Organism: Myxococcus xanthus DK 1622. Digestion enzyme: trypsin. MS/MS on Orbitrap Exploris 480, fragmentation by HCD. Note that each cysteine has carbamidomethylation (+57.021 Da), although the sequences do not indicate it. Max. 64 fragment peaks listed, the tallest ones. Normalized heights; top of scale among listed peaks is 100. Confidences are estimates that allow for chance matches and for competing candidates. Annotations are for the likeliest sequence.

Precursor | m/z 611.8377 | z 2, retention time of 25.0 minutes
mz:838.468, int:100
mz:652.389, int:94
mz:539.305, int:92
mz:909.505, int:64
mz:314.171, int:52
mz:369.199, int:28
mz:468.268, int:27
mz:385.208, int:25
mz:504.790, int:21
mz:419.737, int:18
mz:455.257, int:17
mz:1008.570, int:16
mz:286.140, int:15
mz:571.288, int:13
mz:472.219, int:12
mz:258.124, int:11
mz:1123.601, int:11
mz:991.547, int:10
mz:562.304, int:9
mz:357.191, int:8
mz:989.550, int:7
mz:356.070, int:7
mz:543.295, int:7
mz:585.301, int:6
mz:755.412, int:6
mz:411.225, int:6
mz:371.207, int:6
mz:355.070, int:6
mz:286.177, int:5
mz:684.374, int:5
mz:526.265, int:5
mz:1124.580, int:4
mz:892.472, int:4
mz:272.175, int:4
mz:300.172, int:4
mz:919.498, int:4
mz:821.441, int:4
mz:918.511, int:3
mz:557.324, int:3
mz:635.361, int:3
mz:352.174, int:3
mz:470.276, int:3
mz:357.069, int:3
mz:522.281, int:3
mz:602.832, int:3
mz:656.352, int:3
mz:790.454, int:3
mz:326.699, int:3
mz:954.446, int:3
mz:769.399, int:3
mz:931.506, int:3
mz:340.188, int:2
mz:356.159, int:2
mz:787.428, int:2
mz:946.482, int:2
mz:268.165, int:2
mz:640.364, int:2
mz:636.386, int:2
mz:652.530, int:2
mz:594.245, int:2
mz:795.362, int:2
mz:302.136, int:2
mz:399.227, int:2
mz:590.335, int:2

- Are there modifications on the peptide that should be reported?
  None.

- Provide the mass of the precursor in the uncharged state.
  It is 1221.661 Da, since (m/z − 1.00728) × 2 gives that value.

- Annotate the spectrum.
  369.20 y3, 468.27 y4, 539.31 y5, 652.39 y6, 326.70 y6++, 838.47 y7, 419.74 y7++, 909.51 y8, 455.26 y8++, 1008.57 y9, 504.79 y9++, 1123.60 y10, 562.30 y10++, 314.17 b3, 385.21 b4, 571.29 b5, 684.37 b6, 755.41 b7, 352.17 y3-NH3, 522.28 y5-NH3, 635.36 y6-NH3, 821.44 y7-NH3, 411.23 y7-NH3++, 892.47 y8-NH3, 286.18 a3, 543.30 a5, 602.83 parent-H2O++, 258.12 AW internal, 272.18 WL-CO internal, 286.14 DVA internal, 300.17 WL internal, 357.19 VAW internal, 371.21 AWL internal, 470.28 VAWL internal, 472.22 DVAW internal

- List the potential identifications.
  #1 VDVAWLAVHGR, probability 0.99

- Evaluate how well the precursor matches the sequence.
  Taking 611.8382 as the calculated m/z, the error equals -0.8 ppm.